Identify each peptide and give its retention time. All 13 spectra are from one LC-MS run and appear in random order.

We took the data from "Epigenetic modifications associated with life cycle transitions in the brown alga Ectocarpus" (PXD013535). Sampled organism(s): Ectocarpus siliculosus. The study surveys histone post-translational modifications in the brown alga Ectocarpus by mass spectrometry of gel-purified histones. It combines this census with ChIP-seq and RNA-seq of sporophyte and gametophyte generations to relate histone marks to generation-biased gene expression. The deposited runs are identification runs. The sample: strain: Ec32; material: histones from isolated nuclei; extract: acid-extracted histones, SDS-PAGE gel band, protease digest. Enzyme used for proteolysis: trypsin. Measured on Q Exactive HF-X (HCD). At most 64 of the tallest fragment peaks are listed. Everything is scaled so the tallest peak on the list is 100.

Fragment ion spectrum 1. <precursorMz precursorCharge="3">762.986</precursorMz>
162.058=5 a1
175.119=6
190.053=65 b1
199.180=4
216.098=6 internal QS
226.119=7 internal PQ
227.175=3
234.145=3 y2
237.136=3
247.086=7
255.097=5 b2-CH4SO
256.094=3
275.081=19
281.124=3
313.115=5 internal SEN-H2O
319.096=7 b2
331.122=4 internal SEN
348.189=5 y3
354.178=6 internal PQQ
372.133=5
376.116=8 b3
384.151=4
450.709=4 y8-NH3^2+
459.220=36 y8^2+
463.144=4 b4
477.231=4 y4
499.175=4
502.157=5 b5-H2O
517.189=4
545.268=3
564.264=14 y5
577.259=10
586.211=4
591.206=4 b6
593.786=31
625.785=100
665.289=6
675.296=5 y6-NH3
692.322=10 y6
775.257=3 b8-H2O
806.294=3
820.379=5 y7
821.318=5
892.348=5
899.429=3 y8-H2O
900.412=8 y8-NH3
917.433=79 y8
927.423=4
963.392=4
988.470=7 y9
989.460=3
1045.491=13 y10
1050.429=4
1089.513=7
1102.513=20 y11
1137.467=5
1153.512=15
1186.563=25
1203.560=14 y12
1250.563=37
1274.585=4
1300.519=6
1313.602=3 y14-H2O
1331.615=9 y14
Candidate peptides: {"[Acetyl]-M[Oxidation]EGSGADSYGATGGAPQQSENSK": "confident"}
Eluted at 40.1 min

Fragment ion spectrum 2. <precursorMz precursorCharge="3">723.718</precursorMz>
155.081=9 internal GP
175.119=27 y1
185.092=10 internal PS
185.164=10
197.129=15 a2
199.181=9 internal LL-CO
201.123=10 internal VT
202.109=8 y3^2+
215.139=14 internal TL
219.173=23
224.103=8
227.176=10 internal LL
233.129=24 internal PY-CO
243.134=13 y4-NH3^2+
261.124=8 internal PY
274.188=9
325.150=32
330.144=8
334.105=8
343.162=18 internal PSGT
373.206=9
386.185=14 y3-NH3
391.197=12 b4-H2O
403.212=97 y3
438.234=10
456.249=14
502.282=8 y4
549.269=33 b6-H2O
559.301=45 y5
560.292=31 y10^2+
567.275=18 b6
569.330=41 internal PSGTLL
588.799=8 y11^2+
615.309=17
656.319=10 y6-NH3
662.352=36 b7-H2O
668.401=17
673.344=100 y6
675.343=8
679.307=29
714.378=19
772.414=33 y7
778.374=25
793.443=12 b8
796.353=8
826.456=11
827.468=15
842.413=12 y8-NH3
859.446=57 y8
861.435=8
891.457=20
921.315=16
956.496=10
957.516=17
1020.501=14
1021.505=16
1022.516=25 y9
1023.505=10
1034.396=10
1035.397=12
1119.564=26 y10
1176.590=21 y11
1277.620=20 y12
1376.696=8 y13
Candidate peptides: {"[Gln->pyro-Glu]-QLPSGTLLVTGPYSVNGVPMR": "confident"}
Likely also present: ADM[Oxidation]VDDEELLELVEM[Oxidation]EVR, charge 3, m/z 723.00; its peaks: y2 274.19, b3 334.11, y5 679.31, y6 778.37, y7 891.46, b8 921.32, y8 1020.50, b9 1034.40
Eluted at 101.5 min

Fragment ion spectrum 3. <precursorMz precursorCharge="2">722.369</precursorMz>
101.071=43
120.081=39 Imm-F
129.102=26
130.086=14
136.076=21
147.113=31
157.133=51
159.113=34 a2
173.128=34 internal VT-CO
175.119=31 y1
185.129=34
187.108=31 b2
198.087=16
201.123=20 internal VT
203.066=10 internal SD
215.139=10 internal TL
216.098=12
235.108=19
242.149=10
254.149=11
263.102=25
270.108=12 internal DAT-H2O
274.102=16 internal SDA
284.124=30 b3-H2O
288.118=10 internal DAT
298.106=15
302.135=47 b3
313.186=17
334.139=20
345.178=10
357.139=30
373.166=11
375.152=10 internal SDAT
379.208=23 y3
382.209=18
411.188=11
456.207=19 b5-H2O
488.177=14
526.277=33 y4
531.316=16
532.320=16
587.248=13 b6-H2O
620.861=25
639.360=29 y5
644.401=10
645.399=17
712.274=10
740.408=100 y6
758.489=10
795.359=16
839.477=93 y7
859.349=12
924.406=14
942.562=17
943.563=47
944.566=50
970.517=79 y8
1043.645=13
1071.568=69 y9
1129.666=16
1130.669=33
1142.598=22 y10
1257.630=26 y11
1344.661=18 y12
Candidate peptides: {"VSDATMVTLFGFR": "confident"}
Likely also present: ALQSVGQIIGDVLK, charge 2, m/z 720.93; its peaks: y1 147.11, b2 185.13, b3 313.19, y5 531.32, y6 644.40, y9 942.56
Eluted at 85.4 min

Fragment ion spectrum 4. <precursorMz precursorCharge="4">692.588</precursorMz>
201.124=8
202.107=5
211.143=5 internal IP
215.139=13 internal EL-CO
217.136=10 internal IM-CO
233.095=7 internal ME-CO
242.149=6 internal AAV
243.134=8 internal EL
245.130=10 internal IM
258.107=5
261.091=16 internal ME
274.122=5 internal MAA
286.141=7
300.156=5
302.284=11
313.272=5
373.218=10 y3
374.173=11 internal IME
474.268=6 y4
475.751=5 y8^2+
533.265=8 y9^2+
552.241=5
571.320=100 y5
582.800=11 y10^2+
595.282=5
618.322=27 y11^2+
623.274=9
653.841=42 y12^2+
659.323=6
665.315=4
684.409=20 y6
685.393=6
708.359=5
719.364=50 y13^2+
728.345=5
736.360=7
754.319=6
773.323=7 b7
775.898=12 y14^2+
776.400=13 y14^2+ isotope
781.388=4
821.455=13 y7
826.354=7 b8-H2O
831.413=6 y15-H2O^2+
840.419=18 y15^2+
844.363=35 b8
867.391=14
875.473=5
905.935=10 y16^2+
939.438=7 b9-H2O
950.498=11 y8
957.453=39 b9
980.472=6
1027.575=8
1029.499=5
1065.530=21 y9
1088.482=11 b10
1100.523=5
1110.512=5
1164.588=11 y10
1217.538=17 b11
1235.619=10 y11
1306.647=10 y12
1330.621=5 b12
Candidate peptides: {"DKEVGEDAIMELMAAVDEHIPTPTR": "confident"}
Eluted at 99.7 min

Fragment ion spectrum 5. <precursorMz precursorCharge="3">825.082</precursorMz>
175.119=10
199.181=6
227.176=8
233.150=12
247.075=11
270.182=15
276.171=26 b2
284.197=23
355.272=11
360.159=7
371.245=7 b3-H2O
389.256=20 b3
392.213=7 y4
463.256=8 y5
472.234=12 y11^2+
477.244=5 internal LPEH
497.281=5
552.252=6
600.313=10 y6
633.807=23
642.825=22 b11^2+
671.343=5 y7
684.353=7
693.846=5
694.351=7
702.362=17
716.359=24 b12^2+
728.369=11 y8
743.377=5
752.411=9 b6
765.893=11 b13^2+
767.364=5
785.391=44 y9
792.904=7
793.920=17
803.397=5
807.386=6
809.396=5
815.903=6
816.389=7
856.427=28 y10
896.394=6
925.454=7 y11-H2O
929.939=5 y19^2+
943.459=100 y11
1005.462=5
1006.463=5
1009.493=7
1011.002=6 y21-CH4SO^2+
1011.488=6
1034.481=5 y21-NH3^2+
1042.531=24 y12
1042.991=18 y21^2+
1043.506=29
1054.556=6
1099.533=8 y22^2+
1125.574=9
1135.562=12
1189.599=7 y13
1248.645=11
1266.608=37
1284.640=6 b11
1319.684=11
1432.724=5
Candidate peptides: {"FKLPEHLTM[Oxidation]GNFVSAGGAHASGTK": "confident"}
Eluted at 47.5 min

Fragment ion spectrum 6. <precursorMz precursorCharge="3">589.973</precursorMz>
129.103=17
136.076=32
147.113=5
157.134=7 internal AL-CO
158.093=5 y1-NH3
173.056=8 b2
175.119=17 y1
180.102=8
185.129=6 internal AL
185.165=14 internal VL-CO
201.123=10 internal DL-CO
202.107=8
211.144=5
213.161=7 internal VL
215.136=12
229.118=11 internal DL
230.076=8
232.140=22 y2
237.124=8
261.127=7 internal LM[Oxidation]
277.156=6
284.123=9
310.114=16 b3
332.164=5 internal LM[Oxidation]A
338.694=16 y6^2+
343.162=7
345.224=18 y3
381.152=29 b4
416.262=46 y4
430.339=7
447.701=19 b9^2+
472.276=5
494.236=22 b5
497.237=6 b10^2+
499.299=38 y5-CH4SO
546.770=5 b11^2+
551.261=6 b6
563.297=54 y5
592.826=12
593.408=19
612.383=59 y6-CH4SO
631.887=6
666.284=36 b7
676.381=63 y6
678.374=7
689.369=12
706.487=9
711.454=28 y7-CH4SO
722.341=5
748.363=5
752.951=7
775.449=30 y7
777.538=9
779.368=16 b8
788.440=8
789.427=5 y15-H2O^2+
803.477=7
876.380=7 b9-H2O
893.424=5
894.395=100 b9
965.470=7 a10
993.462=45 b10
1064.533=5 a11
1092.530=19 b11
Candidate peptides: {"DGHALGDLDVVLM[Oxidation]AIGR": "confident"}
Eluted at 91.6 min

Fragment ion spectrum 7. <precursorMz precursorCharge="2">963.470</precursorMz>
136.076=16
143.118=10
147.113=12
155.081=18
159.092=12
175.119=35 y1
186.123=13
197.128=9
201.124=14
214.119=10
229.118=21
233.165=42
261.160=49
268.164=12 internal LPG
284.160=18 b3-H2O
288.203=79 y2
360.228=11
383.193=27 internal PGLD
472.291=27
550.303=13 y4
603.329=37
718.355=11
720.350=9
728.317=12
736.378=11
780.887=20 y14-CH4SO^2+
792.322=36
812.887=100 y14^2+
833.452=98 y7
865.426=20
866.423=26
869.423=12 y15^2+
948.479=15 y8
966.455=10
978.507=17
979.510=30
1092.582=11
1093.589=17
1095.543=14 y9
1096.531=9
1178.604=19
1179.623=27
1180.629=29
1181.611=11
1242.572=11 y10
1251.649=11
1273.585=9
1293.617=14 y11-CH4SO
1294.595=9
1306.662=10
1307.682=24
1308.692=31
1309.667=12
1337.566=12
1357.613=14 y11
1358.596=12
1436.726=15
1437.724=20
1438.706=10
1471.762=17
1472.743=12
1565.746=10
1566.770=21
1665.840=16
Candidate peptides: {"TSLPGLDM[Oxidation]FDPSVFDIR": "confident"}
Likely also present: FIVEEGASLIFDMPVTR, charge 2, m/z 962.50; its peaks: b2 261.16, b3 360.23, y4 472.29, y5 603.33, y6 718.36, y7 865.43, y8 978.51
Eluted at 96.6 min

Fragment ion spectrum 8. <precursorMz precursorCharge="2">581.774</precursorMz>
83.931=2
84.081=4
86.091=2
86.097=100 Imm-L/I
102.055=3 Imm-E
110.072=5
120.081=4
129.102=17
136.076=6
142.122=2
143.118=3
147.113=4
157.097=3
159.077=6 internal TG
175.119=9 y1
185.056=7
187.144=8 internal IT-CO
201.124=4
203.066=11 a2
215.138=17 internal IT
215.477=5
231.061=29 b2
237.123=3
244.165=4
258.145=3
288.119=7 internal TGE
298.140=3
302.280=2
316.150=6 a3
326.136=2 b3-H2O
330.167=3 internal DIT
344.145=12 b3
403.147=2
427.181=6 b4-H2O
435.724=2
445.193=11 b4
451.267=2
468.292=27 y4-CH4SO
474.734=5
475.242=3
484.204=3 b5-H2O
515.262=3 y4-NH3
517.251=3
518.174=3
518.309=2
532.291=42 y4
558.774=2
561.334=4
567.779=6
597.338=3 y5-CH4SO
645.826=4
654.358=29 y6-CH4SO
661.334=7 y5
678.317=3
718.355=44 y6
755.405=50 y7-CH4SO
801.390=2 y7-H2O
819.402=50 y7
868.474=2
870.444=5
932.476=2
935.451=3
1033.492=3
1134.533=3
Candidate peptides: {"DDITGEPLM[Oxidation]R": "confident"}
Likely also present: KYSQGNVSAVGVTYDGHTALTR, charge 4, m/z 581.80; its peaks: y5 561.33, b6 678.32, y8 870.44, b9 935.45
Eluted at 43.3 min

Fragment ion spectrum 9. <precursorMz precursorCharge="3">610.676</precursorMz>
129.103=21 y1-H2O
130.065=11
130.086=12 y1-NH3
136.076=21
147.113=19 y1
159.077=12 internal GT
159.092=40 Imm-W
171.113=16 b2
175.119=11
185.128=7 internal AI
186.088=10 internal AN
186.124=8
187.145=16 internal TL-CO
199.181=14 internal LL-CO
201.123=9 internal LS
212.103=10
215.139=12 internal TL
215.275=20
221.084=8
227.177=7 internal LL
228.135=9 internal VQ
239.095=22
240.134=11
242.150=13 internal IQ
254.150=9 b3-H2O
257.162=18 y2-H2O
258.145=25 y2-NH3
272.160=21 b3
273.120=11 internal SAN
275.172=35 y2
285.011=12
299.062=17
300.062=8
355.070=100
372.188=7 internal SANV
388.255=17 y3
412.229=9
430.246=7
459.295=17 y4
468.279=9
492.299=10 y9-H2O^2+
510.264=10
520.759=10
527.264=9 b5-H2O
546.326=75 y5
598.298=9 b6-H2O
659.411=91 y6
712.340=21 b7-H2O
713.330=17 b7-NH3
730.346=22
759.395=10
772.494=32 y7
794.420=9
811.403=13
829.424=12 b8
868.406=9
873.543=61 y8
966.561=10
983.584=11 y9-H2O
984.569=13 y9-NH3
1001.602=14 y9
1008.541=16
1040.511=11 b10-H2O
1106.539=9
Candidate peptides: {"LGTWSANVQTLLSAIQK": "confident"}
Eluted at 93.5 min

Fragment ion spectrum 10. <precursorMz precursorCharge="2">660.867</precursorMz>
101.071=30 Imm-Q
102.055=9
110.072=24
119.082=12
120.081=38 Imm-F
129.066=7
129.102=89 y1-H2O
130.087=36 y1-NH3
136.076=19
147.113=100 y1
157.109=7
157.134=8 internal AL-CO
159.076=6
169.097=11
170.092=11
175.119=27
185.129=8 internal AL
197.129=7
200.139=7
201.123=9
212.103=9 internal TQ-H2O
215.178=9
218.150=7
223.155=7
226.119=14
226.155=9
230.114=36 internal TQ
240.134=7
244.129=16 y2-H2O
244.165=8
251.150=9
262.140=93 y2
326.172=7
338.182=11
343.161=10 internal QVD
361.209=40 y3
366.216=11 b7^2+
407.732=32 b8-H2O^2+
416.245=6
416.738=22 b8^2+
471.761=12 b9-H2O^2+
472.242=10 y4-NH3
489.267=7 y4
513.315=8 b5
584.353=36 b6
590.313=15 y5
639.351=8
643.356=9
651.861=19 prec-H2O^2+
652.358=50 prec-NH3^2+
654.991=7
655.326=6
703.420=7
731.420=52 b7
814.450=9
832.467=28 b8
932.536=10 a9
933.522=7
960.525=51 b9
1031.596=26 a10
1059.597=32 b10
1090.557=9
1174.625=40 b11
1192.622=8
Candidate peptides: {"RALTAAFTQVDK": "confident"}
Eluted at 39.9 min

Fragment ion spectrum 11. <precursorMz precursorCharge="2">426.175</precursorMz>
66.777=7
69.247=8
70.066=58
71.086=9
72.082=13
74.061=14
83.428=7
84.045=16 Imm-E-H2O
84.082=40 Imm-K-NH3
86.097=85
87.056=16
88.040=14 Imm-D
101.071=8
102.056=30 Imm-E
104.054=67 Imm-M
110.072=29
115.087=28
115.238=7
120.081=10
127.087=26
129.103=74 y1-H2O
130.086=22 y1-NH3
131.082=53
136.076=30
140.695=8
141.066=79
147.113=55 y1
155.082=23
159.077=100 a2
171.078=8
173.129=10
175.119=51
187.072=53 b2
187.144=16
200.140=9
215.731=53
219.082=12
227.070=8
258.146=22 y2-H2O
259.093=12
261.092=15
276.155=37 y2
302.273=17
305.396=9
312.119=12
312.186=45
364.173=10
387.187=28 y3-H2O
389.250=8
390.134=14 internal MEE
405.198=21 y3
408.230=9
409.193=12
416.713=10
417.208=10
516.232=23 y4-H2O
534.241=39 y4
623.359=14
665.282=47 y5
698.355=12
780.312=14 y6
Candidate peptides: {"ADMEEEK": "confident"}
Eluted at 18.1 min

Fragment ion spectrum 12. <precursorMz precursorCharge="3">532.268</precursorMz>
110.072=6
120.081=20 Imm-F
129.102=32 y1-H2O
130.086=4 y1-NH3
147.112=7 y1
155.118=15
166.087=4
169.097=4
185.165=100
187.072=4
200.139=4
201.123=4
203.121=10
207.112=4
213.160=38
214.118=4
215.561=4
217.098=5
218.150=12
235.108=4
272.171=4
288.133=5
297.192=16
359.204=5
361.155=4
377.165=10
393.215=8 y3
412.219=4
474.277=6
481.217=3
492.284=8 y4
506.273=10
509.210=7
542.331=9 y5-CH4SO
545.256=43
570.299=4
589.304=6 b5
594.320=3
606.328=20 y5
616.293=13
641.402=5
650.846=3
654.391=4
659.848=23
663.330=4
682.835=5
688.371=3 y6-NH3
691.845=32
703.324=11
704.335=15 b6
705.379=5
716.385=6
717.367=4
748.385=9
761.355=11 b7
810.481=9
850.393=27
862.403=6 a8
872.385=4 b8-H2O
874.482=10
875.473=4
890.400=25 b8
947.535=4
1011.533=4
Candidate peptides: {"VDRFADGEVNVM[Oxidation]VK": "confident"}
Eluted at 43.6 min

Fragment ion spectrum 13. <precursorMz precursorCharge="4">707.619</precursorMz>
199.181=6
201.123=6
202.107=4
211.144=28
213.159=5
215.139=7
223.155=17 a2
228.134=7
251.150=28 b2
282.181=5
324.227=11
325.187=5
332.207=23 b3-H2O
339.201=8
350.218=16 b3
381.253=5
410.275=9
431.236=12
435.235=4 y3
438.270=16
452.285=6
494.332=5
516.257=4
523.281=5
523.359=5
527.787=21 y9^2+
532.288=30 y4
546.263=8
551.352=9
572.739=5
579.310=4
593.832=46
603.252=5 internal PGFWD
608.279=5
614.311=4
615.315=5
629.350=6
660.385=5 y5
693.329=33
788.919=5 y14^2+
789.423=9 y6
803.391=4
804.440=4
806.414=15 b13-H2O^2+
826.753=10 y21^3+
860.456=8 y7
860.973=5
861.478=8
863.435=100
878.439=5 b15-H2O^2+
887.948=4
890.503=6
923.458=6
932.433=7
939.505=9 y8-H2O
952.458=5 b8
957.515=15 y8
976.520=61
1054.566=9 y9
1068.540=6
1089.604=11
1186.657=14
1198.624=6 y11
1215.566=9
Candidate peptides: {"HLVPGFWDIWHQLGSPPAEKPPYR": "confident"}
Eluted at 78.9 min